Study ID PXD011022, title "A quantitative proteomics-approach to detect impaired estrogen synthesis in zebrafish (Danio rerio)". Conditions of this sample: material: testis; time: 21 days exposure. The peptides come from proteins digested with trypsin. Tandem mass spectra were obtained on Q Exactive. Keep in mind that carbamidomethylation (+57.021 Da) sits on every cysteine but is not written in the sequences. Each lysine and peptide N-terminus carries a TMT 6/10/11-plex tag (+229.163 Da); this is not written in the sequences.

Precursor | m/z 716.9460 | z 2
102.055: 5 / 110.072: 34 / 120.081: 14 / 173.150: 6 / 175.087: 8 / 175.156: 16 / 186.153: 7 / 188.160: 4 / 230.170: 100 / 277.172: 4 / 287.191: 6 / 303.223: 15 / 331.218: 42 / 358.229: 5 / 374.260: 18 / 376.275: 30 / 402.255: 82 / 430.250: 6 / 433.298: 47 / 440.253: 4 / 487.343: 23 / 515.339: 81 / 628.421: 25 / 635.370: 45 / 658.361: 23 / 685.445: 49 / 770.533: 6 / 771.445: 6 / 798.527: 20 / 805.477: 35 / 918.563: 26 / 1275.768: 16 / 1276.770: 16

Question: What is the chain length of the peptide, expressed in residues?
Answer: Residues: 9.

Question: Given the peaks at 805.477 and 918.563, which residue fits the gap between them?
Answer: Spacing 113.086 -> leucine or isoleucine (L/I), residue mass 113.084.

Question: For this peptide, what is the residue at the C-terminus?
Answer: Lysine [K].

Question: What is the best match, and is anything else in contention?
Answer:
1) TAILGLW(+15.99)GK (90%)

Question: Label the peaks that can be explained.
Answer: 230.170 (tag ion); 303.223 (a1); 331.218 (b1); 374.260 (a2); 376.275 (y1); 402.255 (b2); 433.298 (y2); 487.343 (a3); 515.339 (b3); 628.421 (b4); 635.370 (y3); 685.445 (b5); 770.533 (a6); 798.527 (b6); 805.477 (y5); 918.563 (y6)